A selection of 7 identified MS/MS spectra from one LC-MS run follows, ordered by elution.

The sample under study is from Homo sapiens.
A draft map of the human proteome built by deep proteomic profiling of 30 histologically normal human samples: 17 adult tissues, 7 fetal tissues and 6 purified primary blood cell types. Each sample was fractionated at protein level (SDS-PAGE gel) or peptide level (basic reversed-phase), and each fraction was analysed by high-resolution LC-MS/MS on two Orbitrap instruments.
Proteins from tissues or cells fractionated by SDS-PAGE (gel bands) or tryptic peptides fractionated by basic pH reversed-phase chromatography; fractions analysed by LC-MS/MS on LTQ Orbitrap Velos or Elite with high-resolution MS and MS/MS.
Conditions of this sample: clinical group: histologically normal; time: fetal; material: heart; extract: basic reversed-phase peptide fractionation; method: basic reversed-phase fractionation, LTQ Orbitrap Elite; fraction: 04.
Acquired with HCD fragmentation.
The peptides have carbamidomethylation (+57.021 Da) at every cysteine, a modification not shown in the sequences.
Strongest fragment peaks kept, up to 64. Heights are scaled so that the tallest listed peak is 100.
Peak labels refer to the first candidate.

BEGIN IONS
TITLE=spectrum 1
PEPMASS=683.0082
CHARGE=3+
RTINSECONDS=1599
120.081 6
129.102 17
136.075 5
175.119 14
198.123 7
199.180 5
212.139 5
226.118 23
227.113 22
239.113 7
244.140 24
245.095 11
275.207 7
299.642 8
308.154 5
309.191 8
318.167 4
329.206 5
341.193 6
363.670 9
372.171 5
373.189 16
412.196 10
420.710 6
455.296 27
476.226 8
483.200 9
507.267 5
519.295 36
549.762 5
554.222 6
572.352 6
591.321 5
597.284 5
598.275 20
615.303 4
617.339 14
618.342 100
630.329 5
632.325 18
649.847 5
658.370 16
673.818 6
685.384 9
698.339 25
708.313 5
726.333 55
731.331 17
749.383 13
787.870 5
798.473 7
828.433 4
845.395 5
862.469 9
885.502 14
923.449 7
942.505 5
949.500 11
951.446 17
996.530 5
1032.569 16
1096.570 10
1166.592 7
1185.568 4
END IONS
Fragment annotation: 275.21 is y2, 519.30 is y4, 749.38 is y6, 862.47 is y7, 949.50 is y8, 1096.57 is y9, 244.14 is b2, 341.19 is b3, 598.28 is b5, 299.64 is b5++, 726.33 is b6, 363.67 is b6++, 412.20 is b7++, 951.45 is b8, 476.23 is b8++, 549.76 is b9++, 129.10 is y1-H2O, 455.30 is y4-CH4SO, 630.33 is y5-H2O, 685.38 is y6-CH4SO, 798.47 is y7-CH4SO, 885.50 is y8-CH4SO, 1032.57 is y9-CH4SO, 845.40 is y14-NH3++, 227.11 is b2-NH3, 698.34 is a6, 923.45 is a8, 373.19 is internal PQF, 483.20 is internal PPCQ, 708.31 is internal PPCQPQ, 120.08 is F immonium
Potential peptides:
1. SRPPCQPQFSLTEPM(ox)KK, 99%
Monoisotopic mass: 2046.0027 Da | Explained intensity: 56%

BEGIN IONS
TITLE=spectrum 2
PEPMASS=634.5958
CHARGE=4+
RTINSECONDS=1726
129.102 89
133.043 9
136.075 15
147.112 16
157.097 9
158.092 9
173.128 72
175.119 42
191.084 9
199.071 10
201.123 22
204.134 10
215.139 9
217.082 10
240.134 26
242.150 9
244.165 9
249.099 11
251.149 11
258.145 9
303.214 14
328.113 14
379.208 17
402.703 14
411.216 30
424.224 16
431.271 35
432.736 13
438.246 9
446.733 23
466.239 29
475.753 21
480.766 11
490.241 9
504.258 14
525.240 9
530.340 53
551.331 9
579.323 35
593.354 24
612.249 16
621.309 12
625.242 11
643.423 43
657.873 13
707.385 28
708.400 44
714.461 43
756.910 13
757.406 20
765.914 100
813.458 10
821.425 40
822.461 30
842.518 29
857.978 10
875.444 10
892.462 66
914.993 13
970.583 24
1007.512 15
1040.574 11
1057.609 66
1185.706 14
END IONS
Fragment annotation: 175.12 is y1, 303.21 is y2, 431.27 is y3, 530.34 is y4, 643.42 is y5, 714.46 is y6, 842.52 is y7, 970.58 is y8, 1057.61 is y9, 1185.71 is y10, 593.35 is y10++, 657.87 is y11++, 708.40 is y12++, 765.91 is y13++, 822.46 is y14++, 857.98 is y15++, 914.99 is y16++, 201.12 is b2, 466.24 is b4, 579.32 is b5, 707.39 is b6, 821.43 is b7, 411.22 is b7++, 892.46 is b8, 446.73 is b8++, 158.09 is y1-NH3, 1040.57 is y9-NH3, 756.91 is y13-H2O++, 757.41 is y13-NH3++, 813.46 is y14-H2O++, 402.70 is b7-NH3++, 173.13 is a2, 438.25 is a4, 551.33 is a5, 199.07 is internal DT-H2O, 217.08 is internal DT, 240.13 is internal EK-H2O, 242.15 is internal IQ, 251.15 is internal HI, 258.15 is internal EK, 379.21 is internal IQH
Potential peptides:
1. SIQHIQNAIDTEKSQQALVQKR, 99%
Monoisotopic mass: 2534.3565 Da | Explained intensity: 76%

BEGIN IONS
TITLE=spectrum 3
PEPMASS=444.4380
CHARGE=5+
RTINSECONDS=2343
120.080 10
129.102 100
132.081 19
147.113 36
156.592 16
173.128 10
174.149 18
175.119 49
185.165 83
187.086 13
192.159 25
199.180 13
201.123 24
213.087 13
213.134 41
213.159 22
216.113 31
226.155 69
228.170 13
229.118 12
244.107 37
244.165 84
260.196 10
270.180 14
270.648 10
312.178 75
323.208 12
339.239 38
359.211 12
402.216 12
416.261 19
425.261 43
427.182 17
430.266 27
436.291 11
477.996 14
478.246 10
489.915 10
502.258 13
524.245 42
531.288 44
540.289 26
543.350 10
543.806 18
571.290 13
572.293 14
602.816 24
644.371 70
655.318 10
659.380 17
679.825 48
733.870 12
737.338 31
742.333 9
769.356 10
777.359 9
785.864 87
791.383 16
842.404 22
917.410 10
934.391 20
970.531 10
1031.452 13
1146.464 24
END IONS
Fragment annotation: 175.12 is y1, 312.18 is y2, 156.59 is y2++, 425.26 is y3, 213.13 is y3++, 540.29 is y4, 270.65 is y4++, 655.32 is y5, 917.41 is y7, 679.83 is y11++, 737.34 is y12++, 785.86 is y13++, 524.25 is y13+++, 842.40 is y14++, 213.16 is b2, 185.17 is a2, 323.21 is internal PPK, 339.24 is internal PKI, 436.29 is internal PPKI, 120.08 is F immonium
Potential peptides:
1. LVPPKIPDGERVDFDDIHR, 99%
Monoisotopic mass: 2217.1542 Da | Explained intensity: 40%

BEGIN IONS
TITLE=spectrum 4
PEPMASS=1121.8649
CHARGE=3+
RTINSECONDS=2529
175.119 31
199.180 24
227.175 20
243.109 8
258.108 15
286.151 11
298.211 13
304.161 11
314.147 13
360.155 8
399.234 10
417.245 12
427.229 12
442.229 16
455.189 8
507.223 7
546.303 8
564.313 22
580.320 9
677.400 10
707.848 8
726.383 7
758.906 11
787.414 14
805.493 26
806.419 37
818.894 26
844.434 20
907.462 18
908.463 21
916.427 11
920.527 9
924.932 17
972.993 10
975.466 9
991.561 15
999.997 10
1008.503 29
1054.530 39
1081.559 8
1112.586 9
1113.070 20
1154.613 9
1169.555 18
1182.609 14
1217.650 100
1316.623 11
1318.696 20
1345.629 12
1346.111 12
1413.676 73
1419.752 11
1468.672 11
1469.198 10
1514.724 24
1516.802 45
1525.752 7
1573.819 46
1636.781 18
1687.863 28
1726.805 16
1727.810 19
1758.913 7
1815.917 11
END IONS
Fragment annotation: 175.12 is y1, 580.32 is y4, 806.42 is y6, 907.46 is y7, 1054.53 is y8, 1169.56 is y9, 1316.62 is y10, 1413.68 is y11, 1514.72 is y12, 1726.81 is y14, 1468.67 is y24++, 243.11 is b4, 314.15 is b5, 427.23 is b6, 1081.56 is b11, 1182.61 is b12, 1636.78 is b16, 818.89 is b16++, 924.93 is b18++, 975.47 is b19++, 916.43 is b18-NH3++, 286.15 is a5, 399.23 is a6, 360.16 is internal PFD, 455.19 is internal PENN, 507.22 is internal PFDF, 908.46 is y7 isotope, 1727.81 is y14 isotope
Potential peptides:
1. GAGGALFVHRDTPENNPDTPFDFTPENYKR selected as M+1, 90%
Monoisotopic mass: 3361.5752 Da | Explained intensity: 44%

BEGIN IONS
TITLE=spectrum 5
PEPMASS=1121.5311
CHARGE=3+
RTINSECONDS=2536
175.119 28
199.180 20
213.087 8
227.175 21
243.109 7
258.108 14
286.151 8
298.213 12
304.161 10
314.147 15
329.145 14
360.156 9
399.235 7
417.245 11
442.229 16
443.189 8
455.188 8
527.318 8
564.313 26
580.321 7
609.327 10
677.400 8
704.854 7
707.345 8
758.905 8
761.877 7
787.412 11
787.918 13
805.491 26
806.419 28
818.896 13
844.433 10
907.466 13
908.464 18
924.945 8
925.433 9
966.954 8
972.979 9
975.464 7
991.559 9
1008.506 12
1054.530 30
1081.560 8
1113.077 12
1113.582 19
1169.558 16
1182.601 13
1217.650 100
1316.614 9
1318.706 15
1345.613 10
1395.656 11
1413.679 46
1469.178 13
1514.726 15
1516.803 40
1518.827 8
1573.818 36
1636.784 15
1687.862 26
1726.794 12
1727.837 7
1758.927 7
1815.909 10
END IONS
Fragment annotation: 175.12 is y1, 580.32 is y4, 806.42 is y6, 907.47 is y7, 1054.53 is y8, 1169.56 is y9, 1316.61 is y10, 1413.68 is y11, 707.35 is y11++, 1514.73 is y12, 1726.79 is y14, 1345.61 is y22++, 243.11 is b4, 314.15 is b5, 1081.56 is b11, 1182.60 is b12, 704.85 is b14++, 761.88 is b15++, 1636.78 is b16, 818.90 is b16++, 924.95 is b18++, 975.46 is b19++, 1395.66 is y11-H2O, 966.95 is b19-NH3++, 286.15 is a5, 360.16 is internal PFD, 455.19 is internal PENN
Potential peptides:
1. GAGGALFVHRDTPENNPDTPFDFTPENYKR, 99%
Monoisotopic mass: 3361.5752 Da | Explained intensity: 37%

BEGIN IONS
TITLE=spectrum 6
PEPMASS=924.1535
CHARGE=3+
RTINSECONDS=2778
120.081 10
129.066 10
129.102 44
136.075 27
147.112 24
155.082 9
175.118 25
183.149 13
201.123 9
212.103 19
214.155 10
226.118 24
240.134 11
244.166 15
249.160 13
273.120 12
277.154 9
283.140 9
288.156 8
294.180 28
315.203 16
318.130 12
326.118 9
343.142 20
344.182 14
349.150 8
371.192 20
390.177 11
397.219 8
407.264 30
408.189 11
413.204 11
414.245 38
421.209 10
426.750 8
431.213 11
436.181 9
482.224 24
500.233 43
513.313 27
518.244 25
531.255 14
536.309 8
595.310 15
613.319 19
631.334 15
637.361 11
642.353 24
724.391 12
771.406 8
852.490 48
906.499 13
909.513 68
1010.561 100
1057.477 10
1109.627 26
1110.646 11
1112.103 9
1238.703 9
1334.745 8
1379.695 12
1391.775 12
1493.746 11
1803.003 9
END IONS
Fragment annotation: 175.12 is y1, 414.25 is y4, 513.31 is y5, 642.35 is y6, 852.49 is y8, 426.75 is y8++, 909.51 is y9, 1010.56 is y10, 1109.63 is y11, 1334.75 is y13, 1391.78 is y14, 129.07 is b2, 273.12 is b4, 436.18 is b5, 1379.70 is b13, 397.22 is y4-NH3, 531.26 is b6-H2O, 408.19 is a5, 155.08 is internal GP, 201.12 is internal VT, 226.12 is internal PQ, 240.13 is internal PAA, 249.16 is internal YI-CO, 277.15 is internal YI, 283.14 is internal GPQ, 371.19 is internal LAEG, 421.21 is internal YEK, 536.31 is internal PIEVP, 136.08 is Y immonium
Potential peptides:
1. GAGSYIYEKPLAEGPQVTGPIEVPAAR, 99%
Monoisotopic mass: 2769.4337 Da | Explained intensity: 52%

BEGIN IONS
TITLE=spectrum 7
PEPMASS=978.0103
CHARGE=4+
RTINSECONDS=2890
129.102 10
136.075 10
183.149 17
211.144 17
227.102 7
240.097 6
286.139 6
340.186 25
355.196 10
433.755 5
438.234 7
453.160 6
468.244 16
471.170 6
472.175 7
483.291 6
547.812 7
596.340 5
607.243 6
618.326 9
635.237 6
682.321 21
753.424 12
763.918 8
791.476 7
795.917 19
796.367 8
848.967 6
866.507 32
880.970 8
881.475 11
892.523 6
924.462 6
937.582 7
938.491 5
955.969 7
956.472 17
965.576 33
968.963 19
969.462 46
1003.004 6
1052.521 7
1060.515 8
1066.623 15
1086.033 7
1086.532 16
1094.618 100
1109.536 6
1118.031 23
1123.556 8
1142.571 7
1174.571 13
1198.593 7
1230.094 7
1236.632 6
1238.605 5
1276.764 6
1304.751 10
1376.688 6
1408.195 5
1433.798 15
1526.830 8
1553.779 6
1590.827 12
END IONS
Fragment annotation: 438.23 is y3, 682.32 is y5, 796.37 is y6, 924.46 is y7, 1052.52 is y8, 1123.56 is y9, 1236.63 is y10, 1590.83 is y13, 795.92 is y13++, 880.97 is y15++, 938.49 is y16++, 1003.00 is y17++, 1060.52 is y18++, 1118.03 is y19++, 1174.57 is y20++, 1238.61 is y21++, 1408.20 is y24++, 753.42 is b7, 866.51 is b8, 433.76 is b8++, 965.58 is b9, 483.29 is b9++, 1094.62 is b10, 547.81 is b10++, 596.34 is b11++, 1304.75 is b12, 1433.80 is b13, 129.10 is y1-H2O, 618.33 is y5-CH4SO, 1526.83 is y13-CH4SO, 763.92 is y13-CH4SO++, 848.97 is y15-CH4SO++, 1086.03 is y19-CH4SO++, 1142.57 is y20-CH4SO++, 1230.09 is y21-NH3++, 286.14 is b3-H2O, 937.58 is a9, 1066.62 is a10, 1276.76 is a12, 183.15 is internal PL-CO, 211.14 is internal PL, 227.10 is internal EP, 340.19 is internal EPL, 355.20 is internal PEK, 468.24 is internal PLEQ, 136.08 is Y immonium, 881.48 is y15++ isotope, 1086.53 is y19-CH4SO++ isotope
Potential peptides:
1. TTTPRPVIVEPLEQLDDEDGLPEKLAQKNPM(ox)YQK, 90%
Monoisotopic mass: 3907.9877 Da | Explained intensity: 79%